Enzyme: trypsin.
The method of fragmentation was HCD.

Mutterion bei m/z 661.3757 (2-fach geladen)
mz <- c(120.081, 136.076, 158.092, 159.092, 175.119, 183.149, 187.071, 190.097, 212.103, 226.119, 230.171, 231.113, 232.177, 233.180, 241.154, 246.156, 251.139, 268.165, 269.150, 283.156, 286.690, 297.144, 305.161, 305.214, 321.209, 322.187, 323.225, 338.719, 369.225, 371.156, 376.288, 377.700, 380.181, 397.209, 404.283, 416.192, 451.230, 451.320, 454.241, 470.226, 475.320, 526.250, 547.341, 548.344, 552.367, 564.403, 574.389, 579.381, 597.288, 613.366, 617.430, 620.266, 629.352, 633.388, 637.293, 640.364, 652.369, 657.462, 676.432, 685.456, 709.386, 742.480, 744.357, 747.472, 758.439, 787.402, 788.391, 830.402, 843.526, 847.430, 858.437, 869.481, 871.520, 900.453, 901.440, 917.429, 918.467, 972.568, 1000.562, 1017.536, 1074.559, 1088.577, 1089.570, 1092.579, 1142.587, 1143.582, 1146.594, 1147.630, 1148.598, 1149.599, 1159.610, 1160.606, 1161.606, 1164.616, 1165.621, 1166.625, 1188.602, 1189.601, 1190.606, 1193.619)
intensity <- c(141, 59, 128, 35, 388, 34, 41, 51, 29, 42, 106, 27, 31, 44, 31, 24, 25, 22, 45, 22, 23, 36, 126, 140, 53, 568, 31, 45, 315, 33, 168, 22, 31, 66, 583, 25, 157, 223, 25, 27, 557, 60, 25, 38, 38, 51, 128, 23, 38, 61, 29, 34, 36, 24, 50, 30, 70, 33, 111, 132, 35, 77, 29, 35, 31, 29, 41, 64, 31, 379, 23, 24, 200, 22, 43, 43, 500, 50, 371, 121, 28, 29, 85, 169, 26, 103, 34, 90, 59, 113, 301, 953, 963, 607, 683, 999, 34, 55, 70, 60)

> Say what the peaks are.
* 404.283 = b1+
* 322.187 = y2+
* 475.320 = b2+
* 918.467 = y8+
* 175.119 = y1+
* 847.430 = y7+
* 1000.562 = b7+
* 871.520 = b6+
* 376.288 = a1+
* 451.230 = y3+
* 120.081 = F immonium
* 305.214 = cleaved tag
* 685.456 = b4+
* 158.092 = y1-NH3+
* 305.161 = y2-NH3+
* 1147.630 = b8+
* 742.480 = b5+
* 652.369 = precursor-H2O++
* 397.209 = internal-PLGE
* 830.402 = y7-NH3+
* 526.250 = internal-PLGEE
* 637.293 = y5+
* 972.568 = a7+
* 901.440 = y8-NH3+
* 620.266 = y5-NH3+
* 657.462 = a4+
* 843.526 = a6+
* 900.453 = y8-H2O+
* 268.165 = internal-PLG

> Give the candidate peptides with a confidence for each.
[TMTpro]-VAPLGEEFR 99%

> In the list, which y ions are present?
y1, y2, y3, y5, y7 and y8.

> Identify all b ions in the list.
b1, b2, b4, b5, b6, b7 and b8.